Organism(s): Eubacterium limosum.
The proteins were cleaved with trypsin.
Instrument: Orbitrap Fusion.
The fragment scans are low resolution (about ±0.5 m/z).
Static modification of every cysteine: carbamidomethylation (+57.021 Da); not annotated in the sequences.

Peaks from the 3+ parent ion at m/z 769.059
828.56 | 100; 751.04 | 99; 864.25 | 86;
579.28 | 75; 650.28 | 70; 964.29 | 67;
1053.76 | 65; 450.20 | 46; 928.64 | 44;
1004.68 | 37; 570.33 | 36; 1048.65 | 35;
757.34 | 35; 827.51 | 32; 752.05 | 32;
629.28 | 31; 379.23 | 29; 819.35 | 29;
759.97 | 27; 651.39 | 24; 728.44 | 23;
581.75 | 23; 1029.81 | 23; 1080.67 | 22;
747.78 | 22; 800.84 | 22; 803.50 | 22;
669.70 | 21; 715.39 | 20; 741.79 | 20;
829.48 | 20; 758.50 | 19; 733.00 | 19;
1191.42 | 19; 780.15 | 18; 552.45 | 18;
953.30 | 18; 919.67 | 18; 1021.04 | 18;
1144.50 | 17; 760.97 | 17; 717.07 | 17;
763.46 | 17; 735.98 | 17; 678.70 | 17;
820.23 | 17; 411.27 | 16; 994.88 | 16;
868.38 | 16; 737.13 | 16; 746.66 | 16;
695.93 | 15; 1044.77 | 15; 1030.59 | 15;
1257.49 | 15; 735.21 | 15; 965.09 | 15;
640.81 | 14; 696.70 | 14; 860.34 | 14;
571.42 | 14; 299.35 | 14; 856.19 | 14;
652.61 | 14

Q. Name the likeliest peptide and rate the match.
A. {"AQVASISAADTEIGDLIAEAMTK": "confident"}

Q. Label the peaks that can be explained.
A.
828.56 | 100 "b17++"; 751.04 | 99 "unassigned"; 864.25 | 86 "b18++";
579.28 | 75 "y5"; 650.28 | 70 "y6"; 964.29 | 67 "b20++";
1053.76 | 65 "y21++"; 450.20 | 46 "y4"; 928.64 | 44 "b19++";
1004.68 | 37 "unassigned"; 570.33 | 36 "b6"; 1048.65 | 35 "y10";
757.34 | 35 "unassigned"; 827.51 | 32 "unassigned"; 752.05 | 32 "unassigned";
629.28 | 31 "b13++"; 379.23 | 29 "y3"; 819.35 | 29 "unassigned";
759.97 | 27 "unassigned"; 651.39 | 24 "y6 isotope"; 728.44 | 23 "b8";
581.75 | 23 "unassigned"; 1029.81 | 23 "b21++"; 1080.67 | 22 "unassigned";
747.78 | 22 "unassigned"; 800.84 | 22 "unassigned"; 803.50 | 22 "unassigned";
669.70 | 21 "unassigned"; 715.39 | 20 "b15++"; 741.79 | 20 "unassigned";
829.48 | 20 "unassigned"; 758.50 | 19 "unassigned"; 733.00 | 19 "unassigned";
1191.42 | 19 "unassigned"; 780.15 | 18 "unassigned"; 552.45 | 18 "unassigned";
953.30 | 18 "unassigned"; 919.67 | 18 "b19-H2O++"; 1021.04 | 18 "unassigned";
1144.50 | 17 "b12"; 760.97 | 17 "unassigned"; 717.07 | 17 "unassigned";
763.46 | 17 "unassigned"; 735.98 | 17 "unassigned"; 678.70 | 17 "unassigned";
820.23 | 17 "unassigned"; 411.27 | 16 "unassigned"; 994.88 | 16 "unassigned";
868.38 | 16 "y17++"; 737.13 | 16 "unassigned"; 746.66 | 16 "unassigned";
695.93 | 15 "unassigned"; 1044.77 | 15 "unassigned"; 1030.59 | 15 "unassigned";
1257.49 | 15 "unassigned"; 735.21 | 15 "unassigned"; 965.09 | 15 "unassigned";
640.81 | 14 "unassigned"; 696.70 | 14 "unassigned"; 860.34 | 14 "unassigned";
571.42 | 14 "b6 isotope"; 299.35 | 14 "unassigned"; 856.19 | 14 "unassigned";
652.61 | 14 "unassigned"